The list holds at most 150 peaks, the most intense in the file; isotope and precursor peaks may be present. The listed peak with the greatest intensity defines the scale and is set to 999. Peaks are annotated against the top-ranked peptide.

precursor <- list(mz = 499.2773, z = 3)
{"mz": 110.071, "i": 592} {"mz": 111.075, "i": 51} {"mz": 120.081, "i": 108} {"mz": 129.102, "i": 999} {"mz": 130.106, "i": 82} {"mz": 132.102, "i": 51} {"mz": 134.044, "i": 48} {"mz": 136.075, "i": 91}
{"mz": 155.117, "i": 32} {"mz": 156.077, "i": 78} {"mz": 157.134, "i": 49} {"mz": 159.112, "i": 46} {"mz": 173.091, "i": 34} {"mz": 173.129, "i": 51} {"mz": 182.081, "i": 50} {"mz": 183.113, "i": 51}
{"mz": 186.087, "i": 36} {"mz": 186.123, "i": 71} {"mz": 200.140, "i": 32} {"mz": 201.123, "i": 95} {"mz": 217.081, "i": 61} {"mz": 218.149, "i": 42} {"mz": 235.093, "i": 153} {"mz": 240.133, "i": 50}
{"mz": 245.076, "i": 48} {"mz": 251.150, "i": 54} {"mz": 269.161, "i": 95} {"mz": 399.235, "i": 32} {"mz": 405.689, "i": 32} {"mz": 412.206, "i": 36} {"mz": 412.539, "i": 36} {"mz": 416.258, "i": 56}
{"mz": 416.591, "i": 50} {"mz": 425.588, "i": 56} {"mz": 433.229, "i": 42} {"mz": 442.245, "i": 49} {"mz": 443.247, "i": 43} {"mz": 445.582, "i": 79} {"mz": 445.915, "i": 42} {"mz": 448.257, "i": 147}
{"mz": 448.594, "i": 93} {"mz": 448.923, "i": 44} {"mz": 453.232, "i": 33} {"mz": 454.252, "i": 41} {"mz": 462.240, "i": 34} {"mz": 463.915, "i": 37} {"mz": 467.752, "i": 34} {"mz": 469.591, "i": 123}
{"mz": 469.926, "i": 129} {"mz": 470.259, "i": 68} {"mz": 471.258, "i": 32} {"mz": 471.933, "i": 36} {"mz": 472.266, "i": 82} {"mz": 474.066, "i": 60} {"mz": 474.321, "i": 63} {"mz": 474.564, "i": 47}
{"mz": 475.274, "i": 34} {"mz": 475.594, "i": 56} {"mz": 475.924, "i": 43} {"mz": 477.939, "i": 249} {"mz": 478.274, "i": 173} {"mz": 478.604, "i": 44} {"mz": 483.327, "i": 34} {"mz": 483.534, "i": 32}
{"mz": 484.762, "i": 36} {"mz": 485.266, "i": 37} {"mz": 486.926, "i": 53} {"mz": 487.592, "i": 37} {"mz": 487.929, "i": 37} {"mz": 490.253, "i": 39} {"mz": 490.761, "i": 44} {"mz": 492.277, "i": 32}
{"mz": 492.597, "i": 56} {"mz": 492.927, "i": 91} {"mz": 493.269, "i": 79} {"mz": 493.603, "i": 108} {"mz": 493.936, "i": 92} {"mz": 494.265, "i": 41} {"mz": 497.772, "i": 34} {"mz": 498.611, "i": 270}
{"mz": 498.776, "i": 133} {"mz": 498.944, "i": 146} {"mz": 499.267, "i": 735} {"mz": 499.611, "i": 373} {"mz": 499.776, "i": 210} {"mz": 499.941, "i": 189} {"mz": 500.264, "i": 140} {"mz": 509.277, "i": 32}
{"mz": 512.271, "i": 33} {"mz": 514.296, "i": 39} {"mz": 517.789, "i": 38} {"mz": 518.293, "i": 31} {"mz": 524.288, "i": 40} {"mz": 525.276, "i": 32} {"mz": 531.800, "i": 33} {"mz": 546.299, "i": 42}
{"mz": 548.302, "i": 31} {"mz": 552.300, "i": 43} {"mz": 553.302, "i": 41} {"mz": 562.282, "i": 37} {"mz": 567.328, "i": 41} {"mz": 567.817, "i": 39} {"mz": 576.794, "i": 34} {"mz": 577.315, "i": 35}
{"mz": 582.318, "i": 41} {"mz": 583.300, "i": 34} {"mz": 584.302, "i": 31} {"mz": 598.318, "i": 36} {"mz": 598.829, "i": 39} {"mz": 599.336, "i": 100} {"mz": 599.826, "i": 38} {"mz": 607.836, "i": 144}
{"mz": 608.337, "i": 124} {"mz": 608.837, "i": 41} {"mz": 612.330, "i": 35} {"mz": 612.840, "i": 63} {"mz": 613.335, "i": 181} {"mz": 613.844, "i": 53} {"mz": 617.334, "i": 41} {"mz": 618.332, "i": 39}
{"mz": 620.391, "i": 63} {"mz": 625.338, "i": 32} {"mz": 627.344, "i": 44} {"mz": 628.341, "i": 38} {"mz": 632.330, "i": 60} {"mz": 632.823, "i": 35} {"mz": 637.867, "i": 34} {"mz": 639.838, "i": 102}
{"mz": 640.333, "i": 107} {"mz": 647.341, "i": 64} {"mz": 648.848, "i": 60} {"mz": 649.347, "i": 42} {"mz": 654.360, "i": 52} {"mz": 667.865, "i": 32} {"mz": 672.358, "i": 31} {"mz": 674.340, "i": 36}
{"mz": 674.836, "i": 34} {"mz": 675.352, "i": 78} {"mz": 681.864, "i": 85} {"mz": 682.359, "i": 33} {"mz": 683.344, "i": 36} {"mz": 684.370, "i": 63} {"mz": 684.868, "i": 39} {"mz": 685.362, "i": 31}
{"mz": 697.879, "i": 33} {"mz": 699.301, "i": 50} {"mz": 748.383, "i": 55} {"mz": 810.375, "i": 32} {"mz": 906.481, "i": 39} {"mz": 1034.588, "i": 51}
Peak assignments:
mz,ion
134.044,y1
235.093,y2
647.341,y6
748.383,y7
648.848,y12++
684.370,y13++
200.140,b2
483.327,b5
620.391,b6
1034.588,b10
517.789,b10++
217.081,y2-H2O
583.300,y11-H2O++
639.838,y12-H2O++
640.333,y12-NH3++
675.352,y13-H2O++
183.113,b2-NH3
509.277,b10-NH3++
493.269,p-H2O+++
493.603,p-NH3+++
110.071,immonium H
111.075,immonium H 13C
493.936,p-NH3+++ 13C
518.293,b10++ 13C
649.347,y12++ 13C
684.868,y13++ 13C
Best match: KALGIHQTGQKVTD - 99%
Mods: none; Chemical formula: C64H110N20O21; Precursor error: -3.6 ppm; Bonds covered: 9 of 13; From protein: Transcriptional regulator QRICH1 (QRICH1, Q2TAL8); Residues: 672-685; Organism: Homo sapiens; Measured neutral mass: 1494.810 Da

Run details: Species in the dataset: Escherichia coli and Homo sapiens. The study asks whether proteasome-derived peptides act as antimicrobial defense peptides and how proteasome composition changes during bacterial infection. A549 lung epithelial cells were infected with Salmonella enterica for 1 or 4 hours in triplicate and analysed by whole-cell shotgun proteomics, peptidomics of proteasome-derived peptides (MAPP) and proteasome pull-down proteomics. These are peptides measured without any protease digest. These are HCD spectra acquired on Orbitrap Exploris 480.